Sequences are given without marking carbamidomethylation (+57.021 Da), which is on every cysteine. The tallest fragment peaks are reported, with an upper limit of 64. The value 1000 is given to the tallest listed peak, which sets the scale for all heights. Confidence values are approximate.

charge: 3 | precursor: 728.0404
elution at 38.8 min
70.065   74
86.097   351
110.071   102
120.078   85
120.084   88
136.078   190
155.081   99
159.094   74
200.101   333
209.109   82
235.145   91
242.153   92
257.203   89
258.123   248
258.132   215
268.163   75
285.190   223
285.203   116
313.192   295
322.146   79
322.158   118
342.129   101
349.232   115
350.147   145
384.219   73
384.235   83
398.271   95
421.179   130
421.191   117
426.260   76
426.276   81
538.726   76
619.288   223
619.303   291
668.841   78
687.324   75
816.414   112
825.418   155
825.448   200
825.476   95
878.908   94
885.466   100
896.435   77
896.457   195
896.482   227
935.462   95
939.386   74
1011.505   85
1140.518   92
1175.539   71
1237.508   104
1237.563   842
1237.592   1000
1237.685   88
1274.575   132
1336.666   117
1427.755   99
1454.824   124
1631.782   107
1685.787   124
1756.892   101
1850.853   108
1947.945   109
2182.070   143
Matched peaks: y11 = 1237.592, Imm-L/I = 86.097, b3 = 200.101, b4 = 313.192, y11++ = 619.303, y8 = 896.482, y7 = 825.448, Imm-Y = 136.078, y14 = 1685.787, internal AWY = 421.191, y12 = 1336.666, Imm-H = 110.071, internal PED = 342.129, y16++ = 935.462, internal GAL = 242.153, Imm-F = 120.078, y9 = 1011.505, b5 = 426.276, y12++ = 668.841, Imm-P = 70.065, Imm-W = 159.094
Candidate: AGALIAWYVPEDAPAHTPFR (prob. 0.90)
Modified residues: none; Elemental formula: C103H148N26O27; Monoisotopic mass: 2181.1007 Da; Mass error: -0.6 ppm; Intensity explained: 42%; Cleavages seen: 9 of 19; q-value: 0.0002; From protein: Probable M18 family aminopeptidase 2 (apeB, A0ABN8V9X9); Position in protein: 60-79; Protein's organism: Streptomyces globisporus; Neutral mass: 2181.099 Da

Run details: The sample was sourced from Streptomyces globisporus. Streptomyces isolates from the rhizosphere of wild medicinal plants are screened for novel bioactive compounds, with shotgun proteomics used to support discovery and characterization. Isolates were grown in ISP-4 broth for three days and their intracellular proteins were profiled. Experimental condition: material: mycelium; setting: rhizosphere isolate of wild medicinal plants; medium: ISP-4 broth; time: 3 days growth; extract: intracellular proteins, tryptic digest. The enzyme used for digestion was trypsin. Analysis was carried out on TripleTOF 5600.